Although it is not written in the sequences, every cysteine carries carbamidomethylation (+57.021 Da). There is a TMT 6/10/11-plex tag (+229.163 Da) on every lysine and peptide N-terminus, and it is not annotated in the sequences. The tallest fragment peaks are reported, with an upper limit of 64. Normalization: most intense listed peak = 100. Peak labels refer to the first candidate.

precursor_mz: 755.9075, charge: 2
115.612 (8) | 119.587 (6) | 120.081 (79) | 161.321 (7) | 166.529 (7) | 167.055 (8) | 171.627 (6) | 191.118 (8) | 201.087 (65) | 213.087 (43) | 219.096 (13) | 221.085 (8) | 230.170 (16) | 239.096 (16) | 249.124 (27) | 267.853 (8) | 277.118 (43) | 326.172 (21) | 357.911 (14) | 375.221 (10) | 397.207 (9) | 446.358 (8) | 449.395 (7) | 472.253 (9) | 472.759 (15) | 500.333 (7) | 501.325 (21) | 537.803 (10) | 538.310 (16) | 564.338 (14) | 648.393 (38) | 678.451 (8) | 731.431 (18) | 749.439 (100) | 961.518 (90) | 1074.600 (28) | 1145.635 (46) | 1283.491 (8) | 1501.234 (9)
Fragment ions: imm. F (120.08), y2-H2O+ (201.09), int(PD) (213.09), y2+ (219.10), whole tag (230.17), int(FT) (249.12), int(FE) (277.12), int(PDL) (326.17), int(PDLA) (397.21), b3+ (501.33), b4+ (648.39), b5-H2O+ (731.43), b5+ (749.44), b7+ (961.52), b8+ (1074.60), b9+ (1145.64)
Assignment: TGLFTPDLAFEA
P(correct): 99%
Chemical formula: C68[13C]4H108N13[15N]O21
Precursor neutral mass: 1509.800 Da
Cleavage: one end was not made by the enzyme

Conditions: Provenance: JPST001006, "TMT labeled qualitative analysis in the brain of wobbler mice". The analysed material came from Mus musculus. Sample conditions: material: brain; tmt mix: wobbler and wild type; fraction: 12. Digested with trypsin. The peptides were measured on Q Exactive.